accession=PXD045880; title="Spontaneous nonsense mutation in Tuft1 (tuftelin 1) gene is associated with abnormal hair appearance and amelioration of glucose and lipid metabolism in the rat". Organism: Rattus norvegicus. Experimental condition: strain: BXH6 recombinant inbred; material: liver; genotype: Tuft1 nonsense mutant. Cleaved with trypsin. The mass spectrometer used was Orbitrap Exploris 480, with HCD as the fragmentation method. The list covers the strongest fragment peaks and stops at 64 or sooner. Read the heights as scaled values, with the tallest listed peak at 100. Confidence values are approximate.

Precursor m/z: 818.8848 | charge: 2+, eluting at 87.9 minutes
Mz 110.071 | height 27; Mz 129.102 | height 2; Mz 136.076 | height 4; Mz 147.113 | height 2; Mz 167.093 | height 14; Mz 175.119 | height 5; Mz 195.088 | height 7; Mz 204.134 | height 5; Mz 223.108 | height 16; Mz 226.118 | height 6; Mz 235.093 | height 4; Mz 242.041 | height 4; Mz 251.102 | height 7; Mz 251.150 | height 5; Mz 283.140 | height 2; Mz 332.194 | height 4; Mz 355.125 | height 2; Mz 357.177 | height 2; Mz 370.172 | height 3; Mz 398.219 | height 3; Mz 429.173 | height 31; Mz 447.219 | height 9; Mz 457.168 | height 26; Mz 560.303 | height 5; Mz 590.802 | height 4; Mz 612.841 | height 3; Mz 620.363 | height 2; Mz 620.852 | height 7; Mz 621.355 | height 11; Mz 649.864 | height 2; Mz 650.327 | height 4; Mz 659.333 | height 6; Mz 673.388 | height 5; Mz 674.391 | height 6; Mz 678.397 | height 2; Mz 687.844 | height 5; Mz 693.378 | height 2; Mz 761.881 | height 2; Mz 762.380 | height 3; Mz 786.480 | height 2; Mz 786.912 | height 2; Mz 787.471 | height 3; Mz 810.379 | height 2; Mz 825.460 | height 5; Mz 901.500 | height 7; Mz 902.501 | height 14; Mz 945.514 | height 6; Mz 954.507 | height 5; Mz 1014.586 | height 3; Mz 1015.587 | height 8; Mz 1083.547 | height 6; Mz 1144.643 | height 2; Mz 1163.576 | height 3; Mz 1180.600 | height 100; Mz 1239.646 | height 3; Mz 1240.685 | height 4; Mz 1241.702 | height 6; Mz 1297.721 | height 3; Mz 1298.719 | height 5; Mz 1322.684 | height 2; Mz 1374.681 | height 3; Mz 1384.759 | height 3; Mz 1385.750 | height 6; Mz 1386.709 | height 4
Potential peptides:
1. C(mmts)LGHPEEFYNLLR (secure, 99%)
Modifications: methylthio (MMTS) blocking on C1; Molecular formula: C73H109N19O20S2; Calculated mass: 1635.7538 Da; Matched intensity: 56%; Bonds covered: 8 of 12
Fragment annotation: 175.12 [y1], 678.40 [y5], 825.46 [y6], 954.51 [y7], 1083.55 [y8], 1180.60 [y9], 590.80 [y9++], 659.33 [y10++], 1374.68 [y11], 687.84 [y11++], 457.17 [b4], 1163.58 [y9-NH3], 650.33 [y10-H2O++], 235.09 [a2], 429.17 [a4], 810.38 [precursor-NH3++], 167.09 [int. GH-CO], 195.09 [int. GH], 110.07 [imm(H)], 136.08 [imm(Y)]
Probably co-isolated: SYSGPQIDILIDQGK [z=2] - 147.11 [y1], 204.13 [y2], 251.10 [b2], 332.19 [y3], 447.22 [y4], 560.30 [y5], 673.39 [y6], 901.50 [y8], 1014.59 [y9]